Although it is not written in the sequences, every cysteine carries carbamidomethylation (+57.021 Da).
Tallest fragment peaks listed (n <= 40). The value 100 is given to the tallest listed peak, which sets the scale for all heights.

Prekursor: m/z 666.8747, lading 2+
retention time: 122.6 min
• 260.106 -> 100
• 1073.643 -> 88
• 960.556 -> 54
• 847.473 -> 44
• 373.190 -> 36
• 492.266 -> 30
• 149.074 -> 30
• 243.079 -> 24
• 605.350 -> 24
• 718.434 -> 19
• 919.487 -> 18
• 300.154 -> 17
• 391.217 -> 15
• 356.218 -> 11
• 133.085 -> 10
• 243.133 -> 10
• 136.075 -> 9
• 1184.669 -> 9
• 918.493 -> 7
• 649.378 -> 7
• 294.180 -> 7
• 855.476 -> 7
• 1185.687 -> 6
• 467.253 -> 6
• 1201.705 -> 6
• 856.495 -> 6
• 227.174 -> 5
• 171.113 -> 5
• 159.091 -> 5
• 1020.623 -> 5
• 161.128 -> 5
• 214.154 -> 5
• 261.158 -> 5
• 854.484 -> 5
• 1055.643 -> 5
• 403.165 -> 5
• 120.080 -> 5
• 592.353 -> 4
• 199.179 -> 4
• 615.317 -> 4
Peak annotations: 199.179 -> int. LL-CO | 227.174 -> int. LL | 243.079 -> b2-NH3 | 243.133 -> int. LE | 260.106 -> b2 | 356.218 -> int. LLE | 373.190 -> b3 | 391.217 -> y3 | 492.266 -> y4 | 592.353 -> y10-H2O(2+) | 605.350 -> y5 | 615.317 -> b5 | 718.434 -> y6 | 847.473 -> y7 | 960.556 -> y8 | 1073.643 -> y9 | 1184.669 -> y10-NH3 | 1201.705 -> y10
Suggested sequence: MQLLEIITTE[Methyl]K - tentative, 55% / MQLLEIITTEK[Methyl] - speculative, 35%
Same sequence; the site is what is uncertain.
Species: Homo sapiens
Neutral mass: 1331.735 Da

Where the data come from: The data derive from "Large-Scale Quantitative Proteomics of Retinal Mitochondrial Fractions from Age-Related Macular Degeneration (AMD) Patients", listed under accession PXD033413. The sample originates from Homo sapiens. Conditions of this sample: material: retinal pigment epithelium, organelle-enriched fraction; clinical group: no AMD (Minnesota Grading System stage 1). Digestion enzyme: trypsin. Data were collected on Orbitrap Fusion Lumos.